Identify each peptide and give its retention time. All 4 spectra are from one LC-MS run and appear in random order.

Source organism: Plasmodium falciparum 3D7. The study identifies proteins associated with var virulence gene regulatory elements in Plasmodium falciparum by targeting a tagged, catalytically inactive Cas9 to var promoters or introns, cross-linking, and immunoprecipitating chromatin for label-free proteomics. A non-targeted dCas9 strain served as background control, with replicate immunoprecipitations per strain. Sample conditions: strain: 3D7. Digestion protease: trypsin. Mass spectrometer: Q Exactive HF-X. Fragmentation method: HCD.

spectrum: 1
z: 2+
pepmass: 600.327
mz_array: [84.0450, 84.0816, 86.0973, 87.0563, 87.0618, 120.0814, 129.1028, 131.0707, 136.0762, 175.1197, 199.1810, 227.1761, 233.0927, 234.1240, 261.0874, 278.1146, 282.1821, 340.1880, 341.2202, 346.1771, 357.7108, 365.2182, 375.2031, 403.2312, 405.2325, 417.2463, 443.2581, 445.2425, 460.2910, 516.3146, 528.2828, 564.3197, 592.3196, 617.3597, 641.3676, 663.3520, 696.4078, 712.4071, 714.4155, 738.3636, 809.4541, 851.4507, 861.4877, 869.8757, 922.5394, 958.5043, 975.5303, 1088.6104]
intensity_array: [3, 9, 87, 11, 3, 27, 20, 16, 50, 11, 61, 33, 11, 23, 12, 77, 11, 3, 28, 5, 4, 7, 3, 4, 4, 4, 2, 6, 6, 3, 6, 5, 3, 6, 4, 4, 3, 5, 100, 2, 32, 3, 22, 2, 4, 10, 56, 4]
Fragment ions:
mz,ion
365.2182,y(3) +FAK
528.2828,y(4) +Y
641.3676,y(5) +L
712.4071,y(6) +A
809.4541,y(7) +P
405.2325,y(7)^2
922.5394,y(8) +I
278.1146,b(2) +YN
129.1028,y(1)-H2O
261.0874,b(2)-NH3
282.1821,internal IPA
445.2425,internal PALY
663.3520,internal PALYFA
84.0816,imm(K-NH3)
86.0973,imm(L/I)
87.0563,imm(N)
120.0814,imm(F)
136.0762,imm(Y)
Proposed peptide: YNIPALYFAK
Assignment confidence: confident, 99%
tR = 70.8 min

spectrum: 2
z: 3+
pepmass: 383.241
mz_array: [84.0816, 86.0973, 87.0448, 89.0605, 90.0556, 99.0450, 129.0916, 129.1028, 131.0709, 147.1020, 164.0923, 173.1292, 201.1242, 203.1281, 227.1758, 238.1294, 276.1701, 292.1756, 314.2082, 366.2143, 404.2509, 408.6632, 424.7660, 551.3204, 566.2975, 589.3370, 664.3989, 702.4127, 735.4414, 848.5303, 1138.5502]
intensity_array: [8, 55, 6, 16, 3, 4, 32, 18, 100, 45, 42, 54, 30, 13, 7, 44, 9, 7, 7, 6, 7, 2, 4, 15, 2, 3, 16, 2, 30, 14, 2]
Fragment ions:
mz,ion
404.2509,y(3) +KEK
551.3204,y(4) +F
664.3989,y(5) +L
735.4414,y(6) +A
848.5303,y(7) +L
424.7660,y(7)^2
129.1028,y(1)-H2O
314.2082,internal SLL
84.0816,imm(K-NH3)
86.0973,imm(L/I)
Proposed peptide: VSLLALFKEK
Assignment confidence: confident, 99%
tR = 64.2 min

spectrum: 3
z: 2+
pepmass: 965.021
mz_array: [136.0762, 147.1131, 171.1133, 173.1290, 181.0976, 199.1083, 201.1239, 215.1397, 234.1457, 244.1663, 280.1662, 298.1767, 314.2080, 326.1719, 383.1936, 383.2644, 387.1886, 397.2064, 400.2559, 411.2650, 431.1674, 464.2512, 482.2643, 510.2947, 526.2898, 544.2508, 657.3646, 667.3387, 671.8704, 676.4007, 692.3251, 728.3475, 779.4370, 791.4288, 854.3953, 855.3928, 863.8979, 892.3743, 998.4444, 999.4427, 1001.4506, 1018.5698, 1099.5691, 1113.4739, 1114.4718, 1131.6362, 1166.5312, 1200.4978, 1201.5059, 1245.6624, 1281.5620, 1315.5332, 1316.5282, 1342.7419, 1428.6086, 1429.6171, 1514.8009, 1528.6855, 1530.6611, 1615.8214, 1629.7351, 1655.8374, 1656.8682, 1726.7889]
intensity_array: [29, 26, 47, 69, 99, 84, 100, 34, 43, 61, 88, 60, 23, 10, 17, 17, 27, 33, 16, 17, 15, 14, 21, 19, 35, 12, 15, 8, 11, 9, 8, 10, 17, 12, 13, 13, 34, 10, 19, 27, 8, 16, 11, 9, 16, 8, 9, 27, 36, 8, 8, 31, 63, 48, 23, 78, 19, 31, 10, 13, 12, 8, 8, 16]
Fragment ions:
mz,ion
147.1131,y(1) +K
244.1663,y(2) +P
400.2559,y(4) +GV
676.4007,y(6) +YI
791.4288,y(7) +D
1018.5698,y(9) +NI
1131.6362,y(10) +L
1245.6624,y(11) +N
1342.7419,y(12) +P
671.8704,y(12)^2
1514.8009,y(14) +GD
1615.8214,y(15) +T
201.1239,b(2) +TV
314.2080,b(3) +I
173.1290,a(2)
387.1886,internal ITGD
667.3387,internal PNLNID
136.0762,imm(Y)
Proposed peptide: TVITGDPNLNIDYIGVPK
Assignment confidence: confident, 99%
tR = 77.5 min

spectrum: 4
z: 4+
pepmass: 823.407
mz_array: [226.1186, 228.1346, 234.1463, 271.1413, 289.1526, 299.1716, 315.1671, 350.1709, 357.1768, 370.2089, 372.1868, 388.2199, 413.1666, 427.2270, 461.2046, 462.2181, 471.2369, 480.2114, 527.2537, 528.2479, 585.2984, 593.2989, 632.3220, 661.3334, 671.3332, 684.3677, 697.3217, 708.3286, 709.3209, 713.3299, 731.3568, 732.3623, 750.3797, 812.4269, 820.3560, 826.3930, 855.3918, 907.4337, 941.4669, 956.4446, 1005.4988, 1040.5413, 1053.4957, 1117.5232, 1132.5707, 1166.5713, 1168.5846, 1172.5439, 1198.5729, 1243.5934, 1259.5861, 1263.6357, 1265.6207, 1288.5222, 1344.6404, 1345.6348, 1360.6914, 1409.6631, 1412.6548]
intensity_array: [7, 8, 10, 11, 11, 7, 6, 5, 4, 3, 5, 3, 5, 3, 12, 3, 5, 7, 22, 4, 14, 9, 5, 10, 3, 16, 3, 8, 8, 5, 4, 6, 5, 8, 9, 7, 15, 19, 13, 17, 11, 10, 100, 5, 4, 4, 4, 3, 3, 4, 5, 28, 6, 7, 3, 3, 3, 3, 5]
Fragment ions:
mz,ion
234.1463,y(2) +SK
480.2114,y(4) +MD
593.2989,y(5) +I
708.3286,y(6) +D
855.3918,y(7) +F
956.4446,y(8) +T
1053.4957,y(9) +P
527.2537,y(9)^2
1166.5713,y(10) +L
1263.6357,y(11) +P
632.3220,y(11)^2
372.1868,b(3) +NKE
585.2984,b(5) +NV
684.3677,b(6) +V
812.4269,b(7) +Q
941.4669,b(8) +E
471.2369,b(8)^2
1040.5413,b(9) +V
1168.5846,b(10) +Q
1412.6548,b(12) +ED
907.4337,b(16)^2
1117.5232,y(20)-NH3^2
1344.6404,y(24)-H2O^2
226.1186,b(2)-NH3
1005.4988,b(18)-H2O^2
228.1346,internal VQ
357.1768,internal VQE
461.2046,internal PTFD
Proposed peptide: NKENVVQEVQEDKGTDITPLPTFDIMDSK
Assignment confidence: confident, 99%
tR = 72.4 min